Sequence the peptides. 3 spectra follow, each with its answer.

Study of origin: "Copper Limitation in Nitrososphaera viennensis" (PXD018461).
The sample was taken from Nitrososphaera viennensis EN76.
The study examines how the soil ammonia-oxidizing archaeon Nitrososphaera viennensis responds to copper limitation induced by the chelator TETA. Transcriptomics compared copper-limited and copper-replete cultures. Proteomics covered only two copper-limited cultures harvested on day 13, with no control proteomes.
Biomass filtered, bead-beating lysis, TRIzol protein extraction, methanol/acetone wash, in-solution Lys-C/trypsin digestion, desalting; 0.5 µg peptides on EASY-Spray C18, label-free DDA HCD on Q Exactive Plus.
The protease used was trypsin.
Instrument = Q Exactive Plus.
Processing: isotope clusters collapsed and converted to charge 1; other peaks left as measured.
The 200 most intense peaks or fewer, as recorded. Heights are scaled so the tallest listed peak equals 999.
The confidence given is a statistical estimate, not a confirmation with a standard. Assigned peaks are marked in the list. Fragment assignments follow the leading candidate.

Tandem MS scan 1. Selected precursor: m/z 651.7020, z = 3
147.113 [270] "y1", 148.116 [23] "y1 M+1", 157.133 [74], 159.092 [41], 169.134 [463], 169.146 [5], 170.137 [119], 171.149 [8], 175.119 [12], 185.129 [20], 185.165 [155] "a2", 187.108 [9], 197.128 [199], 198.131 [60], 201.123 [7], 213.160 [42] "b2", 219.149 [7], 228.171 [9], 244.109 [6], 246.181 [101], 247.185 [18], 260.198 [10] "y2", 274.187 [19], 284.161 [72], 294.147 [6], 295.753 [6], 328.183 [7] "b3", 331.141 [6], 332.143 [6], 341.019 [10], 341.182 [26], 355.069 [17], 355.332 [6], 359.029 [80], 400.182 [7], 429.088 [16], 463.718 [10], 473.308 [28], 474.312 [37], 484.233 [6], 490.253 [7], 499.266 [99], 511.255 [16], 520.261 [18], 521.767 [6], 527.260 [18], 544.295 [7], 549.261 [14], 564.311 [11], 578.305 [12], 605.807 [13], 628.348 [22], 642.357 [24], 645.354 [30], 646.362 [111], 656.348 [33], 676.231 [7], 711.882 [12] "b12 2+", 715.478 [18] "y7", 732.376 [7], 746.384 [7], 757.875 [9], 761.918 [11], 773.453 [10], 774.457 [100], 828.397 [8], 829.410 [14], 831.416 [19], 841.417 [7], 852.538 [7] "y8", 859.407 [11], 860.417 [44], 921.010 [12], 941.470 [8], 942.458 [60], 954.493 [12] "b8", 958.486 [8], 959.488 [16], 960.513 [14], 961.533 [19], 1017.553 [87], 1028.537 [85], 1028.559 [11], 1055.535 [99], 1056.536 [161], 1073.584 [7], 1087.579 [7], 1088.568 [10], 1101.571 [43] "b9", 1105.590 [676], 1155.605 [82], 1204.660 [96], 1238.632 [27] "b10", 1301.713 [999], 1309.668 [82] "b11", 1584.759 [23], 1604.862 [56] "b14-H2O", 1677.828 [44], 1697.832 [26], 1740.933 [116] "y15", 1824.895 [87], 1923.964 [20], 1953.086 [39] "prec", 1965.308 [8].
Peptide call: LVDIDRNQFHAIVTAIK [0.99]
Elemental formula: C88H145N25O25
Calculated mass: 1952.0843 Da
Error: -0.1 ppm
Observed mass: 1952.084 Da

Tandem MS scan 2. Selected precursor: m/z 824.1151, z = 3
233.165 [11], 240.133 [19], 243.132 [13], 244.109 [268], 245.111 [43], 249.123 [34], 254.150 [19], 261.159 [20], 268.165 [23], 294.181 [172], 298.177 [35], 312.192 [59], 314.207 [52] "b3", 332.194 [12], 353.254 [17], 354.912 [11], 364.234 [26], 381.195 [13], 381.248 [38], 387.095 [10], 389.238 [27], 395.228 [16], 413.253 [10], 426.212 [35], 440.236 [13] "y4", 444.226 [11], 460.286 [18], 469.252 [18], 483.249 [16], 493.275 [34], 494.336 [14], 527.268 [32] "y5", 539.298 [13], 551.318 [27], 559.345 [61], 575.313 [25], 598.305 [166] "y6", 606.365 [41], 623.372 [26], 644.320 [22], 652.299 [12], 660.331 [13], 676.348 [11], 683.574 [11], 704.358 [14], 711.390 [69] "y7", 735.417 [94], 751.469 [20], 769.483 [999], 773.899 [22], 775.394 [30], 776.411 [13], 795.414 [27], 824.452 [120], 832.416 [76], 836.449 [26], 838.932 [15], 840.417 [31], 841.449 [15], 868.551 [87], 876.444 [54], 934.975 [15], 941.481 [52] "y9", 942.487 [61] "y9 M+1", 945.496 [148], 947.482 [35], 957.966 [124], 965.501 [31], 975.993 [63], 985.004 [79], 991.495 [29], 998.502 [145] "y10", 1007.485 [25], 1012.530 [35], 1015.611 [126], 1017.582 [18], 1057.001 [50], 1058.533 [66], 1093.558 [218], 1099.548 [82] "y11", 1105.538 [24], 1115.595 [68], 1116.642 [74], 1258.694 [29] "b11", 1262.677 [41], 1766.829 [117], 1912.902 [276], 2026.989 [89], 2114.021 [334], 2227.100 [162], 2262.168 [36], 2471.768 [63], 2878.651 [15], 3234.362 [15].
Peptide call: SLLFDVNKVIELTGTELASGAHR [0.90]
Elemental formula: C109H180N30O35
Calculated mass: 2469.3227 Da
Error: +0.3 ppm
Observed mass: 2469.323 Da

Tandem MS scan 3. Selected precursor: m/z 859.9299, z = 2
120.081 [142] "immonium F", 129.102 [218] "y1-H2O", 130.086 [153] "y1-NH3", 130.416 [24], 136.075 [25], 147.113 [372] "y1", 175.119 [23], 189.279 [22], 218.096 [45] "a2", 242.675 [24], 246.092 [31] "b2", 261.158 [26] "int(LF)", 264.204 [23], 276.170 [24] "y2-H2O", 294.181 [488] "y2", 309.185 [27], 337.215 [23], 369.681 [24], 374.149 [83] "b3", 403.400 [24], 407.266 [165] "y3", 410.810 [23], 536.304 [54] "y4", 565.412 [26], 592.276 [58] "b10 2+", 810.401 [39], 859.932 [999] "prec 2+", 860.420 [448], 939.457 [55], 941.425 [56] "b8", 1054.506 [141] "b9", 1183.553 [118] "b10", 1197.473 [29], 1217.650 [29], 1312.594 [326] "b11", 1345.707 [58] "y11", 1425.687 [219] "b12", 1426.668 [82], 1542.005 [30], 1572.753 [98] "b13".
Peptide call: NMQPNREAIEELFK [0.99]
Elemental formula: C74H119N21O24S
Calculated mass: 1717.8458 Da
Error: -0.3 ppm
Observed mass: 1717.845 Da